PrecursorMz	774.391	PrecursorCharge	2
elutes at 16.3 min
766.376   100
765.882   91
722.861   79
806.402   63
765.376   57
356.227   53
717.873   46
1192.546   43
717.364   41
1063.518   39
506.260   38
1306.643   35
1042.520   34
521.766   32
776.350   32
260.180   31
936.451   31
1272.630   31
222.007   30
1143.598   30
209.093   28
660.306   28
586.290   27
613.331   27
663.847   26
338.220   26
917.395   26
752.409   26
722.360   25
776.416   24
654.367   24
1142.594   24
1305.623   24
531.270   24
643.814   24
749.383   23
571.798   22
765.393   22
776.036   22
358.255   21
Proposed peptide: NKLEQEGKDVMEK, almost certain
Modified residues: none | Theoretical neutral mass: 1546.7661 Da | Matched intensity: 41% | Measured neutral mass: 1546.767 Da | Residues whose order the peaks leave open: K8-D9, V10-M11, E12-K13
Marked peaks: 338.220 -> b3-H2O, 356.227 -> b3, 506.260 -> y4, 521.766 -> b9 2+, 613.331 -> b5, 717.364 -> y12 2+, 749.383 -> y6, 765.393 -> parent-H2O 2+, 765.882 -> parent-NH3 2+, 806.402 -> y7, 1042.520 -> b9, 1063.518 -> y9, 1192.546 -> y10, 1272.630 -> b11, 1305.623 -> y11

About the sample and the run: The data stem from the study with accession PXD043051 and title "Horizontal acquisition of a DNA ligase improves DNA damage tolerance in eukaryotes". Species: Adineta vaga. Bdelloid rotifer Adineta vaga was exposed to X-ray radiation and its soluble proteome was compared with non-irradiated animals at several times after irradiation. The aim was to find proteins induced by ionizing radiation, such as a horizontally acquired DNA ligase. Sample details: material: whole animal soluble protein extract. Digestion was done with trypsin. MS used: timsTOF Pro.